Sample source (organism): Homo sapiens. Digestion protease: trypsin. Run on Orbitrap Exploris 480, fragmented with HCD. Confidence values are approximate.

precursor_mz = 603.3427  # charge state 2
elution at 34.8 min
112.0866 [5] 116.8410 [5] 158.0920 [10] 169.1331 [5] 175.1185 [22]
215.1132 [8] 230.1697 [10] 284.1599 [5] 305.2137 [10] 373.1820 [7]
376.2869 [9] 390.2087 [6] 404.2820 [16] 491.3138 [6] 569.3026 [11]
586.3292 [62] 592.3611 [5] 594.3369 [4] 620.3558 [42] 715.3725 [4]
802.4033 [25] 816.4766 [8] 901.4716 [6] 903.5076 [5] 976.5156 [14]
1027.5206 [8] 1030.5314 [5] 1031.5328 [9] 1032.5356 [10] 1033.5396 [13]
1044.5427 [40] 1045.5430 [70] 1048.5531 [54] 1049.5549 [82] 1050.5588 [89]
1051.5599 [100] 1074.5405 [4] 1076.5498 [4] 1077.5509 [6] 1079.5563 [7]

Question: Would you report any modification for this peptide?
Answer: Yes, it bears a TMTpro tag on the N-terminus.

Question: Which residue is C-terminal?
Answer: The residue is arginine (R).

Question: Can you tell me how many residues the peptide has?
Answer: It contains 9 residues.

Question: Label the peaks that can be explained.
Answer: y1 = 175.12 | y4 = 390.21 | y6 = 586.33 | y7 = 715.37 | y8 = 802.40 | b1 = 404.28 | b2 = 491.31 | b3 = 620.36 | b5 = 816.48 | b6 = 903.51 | y1-NH3 = 158.09 | y2-NH3 = 215.11 | y4-NH3 = 373.18 | y6-NH3 = 569.30 | a1 = 376.29 | a3 = 592.36 | precursor-H2O^2+ = 594.34 | int. PVS = 284.16 | Imm-R-NH3 = 112.09 | intact tag = 305.21

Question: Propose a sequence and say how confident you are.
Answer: [TMTpro]-VSEPVSAGR
Chance of being right: 0.99